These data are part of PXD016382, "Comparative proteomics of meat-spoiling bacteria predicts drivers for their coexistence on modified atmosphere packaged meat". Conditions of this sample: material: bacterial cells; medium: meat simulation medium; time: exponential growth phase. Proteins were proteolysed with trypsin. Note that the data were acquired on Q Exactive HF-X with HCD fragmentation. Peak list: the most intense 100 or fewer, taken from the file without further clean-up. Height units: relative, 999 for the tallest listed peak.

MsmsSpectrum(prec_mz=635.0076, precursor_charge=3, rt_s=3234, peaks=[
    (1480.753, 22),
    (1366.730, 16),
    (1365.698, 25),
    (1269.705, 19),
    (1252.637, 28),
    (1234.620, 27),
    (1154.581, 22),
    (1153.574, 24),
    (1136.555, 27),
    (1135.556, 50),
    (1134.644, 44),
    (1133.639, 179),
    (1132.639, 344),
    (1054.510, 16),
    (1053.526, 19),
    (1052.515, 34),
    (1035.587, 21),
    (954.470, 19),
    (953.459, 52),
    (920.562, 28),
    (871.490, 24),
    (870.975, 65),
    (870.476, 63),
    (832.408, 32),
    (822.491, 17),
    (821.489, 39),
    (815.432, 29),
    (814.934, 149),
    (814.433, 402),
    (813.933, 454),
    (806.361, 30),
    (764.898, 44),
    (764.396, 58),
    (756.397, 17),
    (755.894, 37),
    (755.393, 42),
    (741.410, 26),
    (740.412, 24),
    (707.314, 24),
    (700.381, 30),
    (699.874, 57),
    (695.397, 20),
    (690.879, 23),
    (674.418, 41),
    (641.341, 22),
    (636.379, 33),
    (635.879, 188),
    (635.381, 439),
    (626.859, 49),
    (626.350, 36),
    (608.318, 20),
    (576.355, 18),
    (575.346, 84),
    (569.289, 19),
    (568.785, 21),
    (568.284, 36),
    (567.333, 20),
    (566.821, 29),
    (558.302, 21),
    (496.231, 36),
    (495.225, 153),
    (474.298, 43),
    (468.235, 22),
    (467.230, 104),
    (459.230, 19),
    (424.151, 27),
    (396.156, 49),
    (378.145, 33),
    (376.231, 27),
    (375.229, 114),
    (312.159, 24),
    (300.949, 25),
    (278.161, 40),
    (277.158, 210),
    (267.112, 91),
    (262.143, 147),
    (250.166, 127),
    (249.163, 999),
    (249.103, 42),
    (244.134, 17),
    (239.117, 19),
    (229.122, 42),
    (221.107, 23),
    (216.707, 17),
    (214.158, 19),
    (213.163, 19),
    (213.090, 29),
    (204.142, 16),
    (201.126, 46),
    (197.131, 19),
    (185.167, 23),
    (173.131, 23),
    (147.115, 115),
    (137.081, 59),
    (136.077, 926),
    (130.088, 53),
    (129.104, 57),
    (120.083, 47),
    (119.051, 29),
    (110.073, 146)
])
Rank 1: YIVEEHPDVFVTVLDK, probability 0.99
Modified residues: none; Elemental formula: C89H135N19O27; Share of listed intensity explained: 78%; Cleavages seen: 15 of 15; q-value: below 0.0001; Order taken from the database: none
Fragment assignments:
* 147.115 = y1
* 262.143 = y2
* 375.229 = y3
* 474.298 = y4
* 575.346 = y5
* 674.418 = y6
* 821.489 = y7
* 920.562 = y8
* 1035.587 = y9
* 1132.639 = y10
* 566.821 = y10^2+
* 1269.705 = y11
* 699.874 = y12^2+
* 764.396 = y13^2+
* 813.933 = y14^2+
* 870.476 = y15^2+
* 277.158 = b2
* 129.104 = y1-H2O
* 130.088 = y1-NH3
* 244.134 = y2-H2O
* 626.350 = y11-H2O^2+
* 755.393 = y13-H2O^2+
* 249.163 = a2
* 173.131 = internal-VT-CO
* 185.167 = internal-IV-CO
* 201.126 = internal-VT
* 213.090 = internal-PD
* 213.163 = internal-IV
* 229.122 = internal-VE
* 239.117 = internal-EH-CO
* 249.103 = internal-EH-H2O
* 267.112 = internal-EH
* 312.159 = internal-PDV
* 378.145 = internal-EEH-H2O
* 396.156 = internal-EEH
* 459.230 = internal-PDVF
* 495.225 = internal-VEEH
* 558.302 = internal-PDVFV
* 110.073 = immonium H
* 120.083 = immonium F
* 136.077 = immonium Y
* 137.081 = immonium Y isotope
* 250.166 = a2 isotope
* 278.161 = b2 isotope
* 376.231 = y3 isotope
* 496.231 = internal-VEEH isotope
* 576.355 = y5 isotope
* 700.381 = y12^2+ isotope
* 755.894 = y13-H2O^2+ isotope
* 756.397 = y13-H2O^2+ 2nd isotope
* 764.898 = y13^2+ isotope
* 814.433 = y14^2+ isotope
* 814.934 = y14^2+ 2nd isotope
* 815.432 = y14^2+ 3rd isotope
* 822.491 = y7 isotope
* 870.975 = y15^2+ isotope
* 1133.639 = y10 isotope
* 1134.644 = y10 2nd isotope